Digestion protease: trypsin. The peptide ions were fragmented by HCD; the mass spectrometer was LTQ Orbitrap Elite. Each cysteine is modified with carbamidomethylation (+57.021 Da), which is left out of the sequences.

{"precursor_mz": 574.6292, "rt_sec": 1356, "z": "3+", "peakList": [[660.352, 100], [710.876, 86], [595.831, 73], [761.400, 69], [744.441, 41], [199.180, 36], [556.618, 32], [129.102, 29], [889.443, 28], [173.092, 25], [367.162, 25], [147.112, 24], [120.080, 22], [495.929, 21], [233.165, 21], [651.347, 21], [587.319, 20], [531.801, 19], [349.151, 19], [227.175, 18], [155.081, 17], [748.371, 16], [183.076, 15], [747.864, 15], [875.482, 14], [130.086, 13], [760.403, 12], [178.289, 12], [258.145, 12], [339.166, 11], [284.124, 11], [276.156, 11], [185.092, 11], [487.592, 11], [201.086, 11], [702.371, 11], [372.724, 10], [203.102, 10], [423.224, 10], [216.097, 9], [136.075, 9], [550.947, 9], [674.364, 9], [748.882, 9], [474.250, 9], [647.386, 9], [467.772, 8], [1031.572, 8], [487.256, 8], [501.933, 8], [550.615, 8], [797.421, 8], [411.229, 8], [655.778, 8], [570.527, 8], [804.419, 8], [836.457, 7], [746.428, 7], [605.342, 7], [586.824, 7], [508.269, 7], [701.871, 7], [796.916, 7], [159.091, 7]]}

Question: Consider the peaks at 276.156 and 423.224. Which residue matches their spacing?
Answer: That is a gap of 147.068, so it matches phenylalanine (F) (residue mass 147.068).

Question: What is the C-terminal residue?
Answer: K (lysine).

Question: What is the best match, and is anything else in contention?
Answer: EATTEQQLRELFEK (0.99)

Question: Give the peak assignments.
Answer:
mz,ion
147.112,y1
276.156,y2
423.224,y3
411.229,y6++
467.772,y7++
531.801,y8++
595.831,y9++
660.352,y10++
710.876,y11++
474.250,y11+++
761.400,y12++
796.916,y13++
201.086,b2
129.102,y1-H2O
130.086,y1-NH3
258.145,y2-H2O
804.419,y6-NH3
586.824,y9-H2O++
587.319,y9-NH3++
651.347,y10-H2O++
701.871,y11-H2O++
183.076,b2-H2O
284.124,b3-H2O
173.092,a2
185.092,internal TT-H2O
203.102,internal TT
120.080,imm. F
702.371,y11-H2O++ isotope
797.421,y13++ isotope